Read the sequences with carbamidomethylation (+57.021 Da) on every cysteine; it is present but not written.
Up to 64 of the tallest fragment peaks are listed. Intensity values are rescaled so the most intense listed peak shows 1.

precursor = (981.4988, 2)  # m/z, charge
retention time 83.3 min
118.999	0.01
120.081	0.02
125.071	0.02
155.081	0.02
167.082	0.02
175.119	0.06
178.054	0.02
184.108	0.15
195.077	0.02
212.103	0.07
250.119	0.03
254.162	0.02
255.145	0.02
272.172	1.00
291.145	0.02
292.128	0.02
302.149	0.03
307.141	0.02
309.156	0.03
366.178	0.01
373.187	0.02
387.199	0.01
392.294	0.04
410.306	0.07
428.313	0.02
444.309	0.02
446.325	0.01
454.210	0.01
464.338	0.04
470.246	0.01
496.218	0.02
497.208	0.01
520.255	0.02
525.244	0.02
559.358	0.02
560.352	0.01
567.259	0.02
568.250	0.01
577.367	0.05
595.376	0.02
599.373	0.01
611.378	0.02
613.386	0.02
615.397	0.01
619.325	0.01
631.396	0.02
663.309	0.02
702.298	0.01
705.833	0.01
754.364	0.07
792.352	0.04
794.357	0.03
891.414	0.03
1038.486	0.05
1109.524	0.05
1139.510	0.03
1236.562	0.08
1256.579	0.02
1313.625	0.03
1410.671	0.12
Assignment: IARNPPGFAFVEFEDPR, firm
Elemental formula: C91H132N24O25
Calculated mass: 1960.9795 Da
Precursor error: +1.8 ppm
Taxon: Homo sapiens
Labelled peaks:
118.999	0.01 ?
120.081	0.02 F immonium
125.071	0.02 ?
155.081	0.02 internal PG
167.082	0.02 ?
175.119	0.06 y1
178.054	0.02 ?
184.108	0.15 internal NP-CO
195.077	0.02 ?
212.103	0.07 internal NP
250.119	0.03 ?
254.162	0.02 y2-H2O
255.145	0.02 y2-NH3
272.172	1.00 y2
291.145	0.02 ?
292.128	0.02 ?
302.149	0.03 internal PGF
307.141	0.02 ?
309.156	0.03 internal NPP
366.178	0.01 internal FAF
373.187	0.02 internal PGFA
387.199	0.01 y3
392.294	0.04 ?
410.306	0.07 ?
428.313	0.02 ?
444.309	0.02 ?
446.325	0.01 ?
454.210	0.01 ?
464.338	0.04 ?
470.246	0.01 ?
496.218	0.02 ?
497.208	0.01 ?
520.255	0.02 internal PGFAF
525.244	0.02 ?
559.358	0.02 ?
560.352	0.01 ?
567.259	0.02 ?
568.250	0.01 ?
577.367	0.05 ?
595.376	0.02 ?
599.373	0.01 ?
611.378	0.02 ?
613.386	0.02 ?
615.397	0.01 ?
619.325	0.01 internal PGFAFV
631.396	0.02 ?
663.309	0.02 y5
702.298	0.01 ?
705.833	0.01 y12^2
754.364	0.07 y13^2
792.352	0.04 y6
794.357	0.03 ?
891.414	0.03 y7
1038.486	0.05 y8
1109.524	0.05 y9
1139.510	0.03 ?
1236.562	0.08 ?
1256.579	0.02 y10
1313.625	0.03 y11
1410.671	0.12 y12

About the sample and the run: Species sampled: Homo sapiens. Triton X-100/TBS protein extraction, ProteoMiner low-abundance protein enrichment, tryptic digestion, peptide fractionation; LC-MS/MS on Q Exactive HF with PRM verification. Sample conditions: material: colon tissue; method: LC-MS/MS, Q Exactive HF. Dissociation method: HCD.